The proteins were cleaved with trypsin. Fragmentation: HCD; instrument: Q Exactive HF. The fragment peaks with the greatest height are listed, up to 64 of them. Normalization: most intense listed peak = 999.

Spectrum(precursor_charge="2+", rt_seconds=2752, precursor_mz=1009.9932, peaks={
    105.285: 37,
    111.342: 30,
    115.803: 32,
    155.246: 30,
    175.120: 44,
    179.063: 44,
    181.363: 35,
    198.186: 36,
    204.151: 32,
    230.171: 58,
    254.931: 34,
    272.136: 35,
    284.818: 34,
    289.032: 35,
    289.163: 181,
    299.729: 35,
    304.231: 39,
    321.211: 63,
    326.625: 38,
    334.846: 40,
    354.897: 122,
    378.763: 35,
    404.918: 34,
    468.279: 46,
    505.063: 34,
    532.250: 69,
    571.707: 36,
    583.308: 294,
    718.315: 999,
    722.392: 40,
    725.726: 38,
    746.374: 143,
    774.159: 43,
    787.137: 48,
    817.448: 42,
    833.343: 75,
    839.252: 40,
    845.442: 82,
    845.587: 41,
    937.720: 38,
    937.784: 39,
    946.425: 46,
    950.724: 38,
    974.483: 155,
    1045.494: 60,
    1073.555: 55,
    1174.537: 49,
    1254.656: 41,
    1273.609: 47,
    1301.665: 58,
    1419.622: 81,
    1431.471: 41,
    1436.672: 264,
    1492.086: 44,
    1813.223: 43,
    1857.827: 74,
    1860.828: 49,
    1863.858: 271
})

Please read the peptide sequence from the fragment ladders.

The 2+ precursor at m/z 1009.9932 corresponds to a neutral mass of 2017.972 Da.

y series, reading in from the C-terminus, initial value water plus a proton (19.018):
y1 175.120: +156.102 = R
y ion 289.163: +114.043 = tentatively N, or G + G
y ion 532.250: +243.087 = perhaps D + Q, or E + N, or G + W (order unknown)
y ion 718.315: +186.065 = perhaps W, or A + D, or E + G (order unknown)
y ion 833.343: +115.028 = D
y ion 946.425: +113.082 = L/I
y ion 1045.494: +99.069 = V
y ion 1174.537: +129.043 = E
y ion 1273.609: +99.072 = V
y ion 1436.672: +163.063 = Y
Between the last y ion and the whole peptide (MH+): 582.31 = perhaps D + Y, or F + M, after taking off the terminal +304.21 (order unknown)

For the b series, read from the N-terminus and start from a proton (1.007):
b1 468.279: +467.272 = Y with the terminal +304.21
b2 583.308: +115.029 = D
b3 746.374: +163.066 = Y
b4 845.442: +99.068 = V
b5 974.483: +129.041 = E
b6 1073.555: +99.072 = V
b8 1301.665: +228.110 = perhaps D + L/I, or E + V, or M + P (order unknown)

Putting the steps together: [TMTpro]-YDYVEVLD[186.065 Da][243.087 Da][114.043 Da]R. This is not a full sequence. L stands for leucine or isoleucine, which have the same mass.

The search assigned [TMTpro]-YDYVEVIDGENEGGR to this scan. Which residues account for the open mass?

Gap 186.065 -> GE (186.064)
Gap 243.087 -> NE (243.086)
Gap 114.043 -> GG (114.043)
Its calculated mass is 2017.955 Da, and the precursor gives 2017.972.

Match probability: 99%
Peak annotations:
718.315: y7
583.308: b2
1436.672: y13
289.163: y3
974.483: b5
746.374: b3
845.442: b4
833.343: y8
532.250: y5
1045.494: y10
1301.665: b8
1073.555: b6
1174.537: y11
1273.609: y12
946.425: y9
468.279: b1
175.120: y1
817.448: a4
272.136: y3-NH3